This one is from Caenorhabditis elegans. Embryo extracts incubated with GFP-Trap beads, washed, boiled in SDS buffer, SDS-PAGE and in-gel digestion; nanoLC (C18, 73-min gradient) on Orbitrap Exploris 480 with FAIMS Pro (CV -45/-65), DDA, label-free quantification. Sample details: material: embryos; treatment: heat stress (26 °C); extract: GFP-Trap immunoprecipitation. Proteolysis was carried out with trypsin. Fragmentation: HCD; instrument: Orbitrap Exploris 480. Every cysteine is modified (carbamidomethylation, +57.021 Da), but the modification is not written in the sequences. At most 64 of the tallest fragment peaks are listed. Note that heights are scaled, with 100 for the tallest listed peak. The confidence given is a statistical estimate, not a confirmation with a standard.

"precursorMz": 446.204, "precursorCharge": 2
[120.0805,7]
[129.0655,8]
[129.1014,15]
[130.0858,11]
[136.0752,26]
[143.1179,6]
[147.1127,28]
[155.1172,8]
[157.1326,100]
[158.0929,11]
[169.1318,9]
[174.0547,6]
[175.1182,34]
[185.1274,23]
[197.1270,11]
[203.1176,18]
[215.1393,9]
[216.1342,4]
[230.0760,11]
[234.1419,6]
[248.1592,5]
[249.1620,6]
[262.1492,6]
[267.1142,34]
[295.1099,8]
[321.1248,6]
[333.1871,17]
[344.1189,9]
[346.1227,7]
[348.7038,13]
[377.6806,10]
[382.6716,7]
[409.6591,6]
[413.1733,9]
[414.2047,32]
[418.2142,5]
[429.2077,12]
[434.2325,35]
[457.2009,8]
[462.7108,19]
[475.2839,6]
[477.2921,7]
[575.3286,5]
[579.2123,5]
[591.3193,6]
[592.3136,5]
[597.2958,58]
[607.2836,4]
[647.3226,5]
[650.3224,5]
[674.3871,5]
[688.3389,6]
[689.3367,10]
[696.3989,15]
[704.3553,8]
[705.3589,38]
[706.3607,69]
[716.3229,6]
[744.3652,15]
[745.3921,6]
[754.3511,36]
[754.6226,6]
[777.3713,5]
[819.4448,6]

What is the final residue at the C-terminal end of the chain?
Arginine, written R.

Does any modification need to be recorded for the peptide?
Yes, the peptide has oxidation on M1.

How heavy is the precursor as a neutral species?
The m/z less the proton mass (1.00728), all multiplied by 2, is 890.393 Da.

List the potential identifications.
M(ox)FYTSAR, firm, 99%

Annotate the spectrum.
597.2958 y(5) | 434.2325 y(4) | 267.1142 a(2) | 175.1182 y(1) | 414.2047 precursor-CH4SO 2+ | 136.0752 Imm-Y | 333.1871 y(3) | 744.3652 y(6) | 158.0929 y(1)-NH3 | 295.1099 b(2) | 120.0805 Imm-F

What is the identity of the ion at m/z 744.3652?
mz=744.3652; ion=y(6); description=the last 6 residues (FYTSAR), charge 1+